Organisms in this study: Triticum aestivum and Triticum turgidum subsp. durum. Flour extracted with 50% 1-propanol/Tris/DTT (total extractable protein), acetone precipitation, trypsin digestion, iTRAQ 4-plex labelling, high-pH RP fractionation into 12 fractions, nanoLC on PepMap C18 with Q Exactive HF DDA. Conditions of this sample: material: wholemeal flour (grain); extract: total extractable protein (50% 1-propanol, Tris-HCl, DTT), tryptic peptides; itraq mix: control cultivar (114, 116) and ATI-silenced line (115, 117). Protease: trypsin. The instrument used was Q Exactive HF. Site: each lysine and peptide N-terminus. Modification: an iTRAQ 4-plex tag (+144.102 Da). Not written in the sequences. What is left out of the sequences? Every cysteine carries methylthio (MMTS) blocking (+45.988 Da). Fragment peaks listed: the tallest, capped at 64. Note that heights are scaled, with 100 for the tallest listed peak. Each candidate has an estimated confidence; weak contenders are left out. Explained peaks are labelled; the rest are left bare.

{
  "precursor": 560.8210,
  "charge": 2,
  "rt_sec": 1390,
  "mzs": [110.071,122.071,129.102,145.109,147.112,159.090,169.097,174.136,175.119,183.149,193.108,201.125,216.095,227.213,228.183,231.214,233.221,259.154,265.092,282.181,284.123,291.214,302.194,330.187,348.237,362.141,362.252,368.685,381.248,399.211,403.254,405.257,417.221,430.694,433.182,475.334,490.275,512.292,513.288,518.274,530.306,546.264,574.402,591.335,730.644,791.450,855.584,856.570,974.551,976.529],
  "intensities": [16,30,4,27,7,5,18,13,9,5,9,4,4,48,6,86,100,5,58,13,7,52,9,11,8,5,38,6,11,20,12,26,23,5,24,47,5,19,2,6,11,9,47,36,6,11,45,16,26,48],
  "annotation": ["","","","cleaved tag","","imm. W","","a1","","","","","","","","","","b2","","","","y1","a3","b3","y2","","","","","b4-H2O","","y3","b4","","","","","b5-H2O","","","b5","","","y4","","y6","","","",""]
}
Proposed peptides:
1) GGASIWGGK: 99%
Formula: C45[13C]6H81N13[15N]2O13; Intensity explained: 26%; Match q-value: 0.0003; Observed mass: 1119.627 Da